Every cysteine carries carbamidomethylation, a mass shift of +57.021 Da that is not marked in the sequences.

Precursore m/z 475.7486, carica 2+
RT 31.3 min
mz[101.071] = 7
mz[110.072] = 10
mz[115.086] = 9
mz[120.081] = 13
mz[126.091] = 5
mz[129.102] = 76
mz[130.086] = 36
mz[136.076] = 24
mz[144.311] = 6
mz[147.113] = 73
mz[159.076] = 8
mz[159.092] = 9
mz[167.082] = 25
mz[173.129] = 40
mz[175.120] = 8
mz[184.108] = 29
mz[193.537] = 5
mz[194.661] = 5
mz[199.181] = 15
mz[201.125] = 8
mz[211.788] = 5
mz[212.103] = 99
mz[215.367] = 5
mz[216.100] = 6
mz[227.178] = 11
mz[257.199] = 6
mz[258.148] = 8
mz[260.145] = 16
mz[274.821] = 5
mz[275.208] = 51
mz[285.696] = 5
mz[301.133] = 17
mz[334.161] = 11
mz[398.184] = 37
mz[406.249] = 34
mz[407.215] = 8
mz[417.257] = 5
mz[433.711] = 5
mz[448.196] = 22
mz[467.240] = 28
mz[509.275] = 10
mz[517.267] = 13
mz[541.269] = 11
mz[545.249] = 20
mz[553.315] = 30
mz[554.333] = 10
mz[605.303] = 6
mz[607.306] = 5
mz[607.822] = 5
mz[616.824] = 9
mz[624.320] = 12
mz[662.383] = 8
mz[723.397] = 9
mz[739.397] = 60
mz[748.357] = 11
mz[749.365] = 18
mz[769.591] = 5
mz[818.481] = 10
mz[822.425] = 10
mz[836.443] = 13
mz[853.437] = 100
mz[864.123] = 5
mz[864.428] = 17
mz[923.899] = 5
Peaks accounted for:
ion	m/z
y1 +K	147.113
y2 +K	275.208
y3 +M	406.249
y4 +F	553.315
y5 +W	739.397
y6 +N	853.437
b2 +PN	212.103
b3 +W	398.184
b4 +F	545.249
y1-H2O	129.102
y1-NH3	130.086
y2-H2O	257.199
a2	184.108
prec-NH3++	467.240
internal-MK	260.145
internal-NWF	448.196
F immonium	120.081
W immonium	159.092
Top candidate: PNWFMKK [almost certain, 99%]
PTMs: none
Monoisotopic mass: 949.4844 Da
Error: -1.8 ppm
Explained intensity: 61%
Backbone bonds with an ion: 6 of 6
Source protein: Transgelin (TAGLN, Q01995)
Location: 149-155
Observed mass: 949.483 Da

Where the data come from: Sample origin: Homo sapiens. Fragmentation | HCD.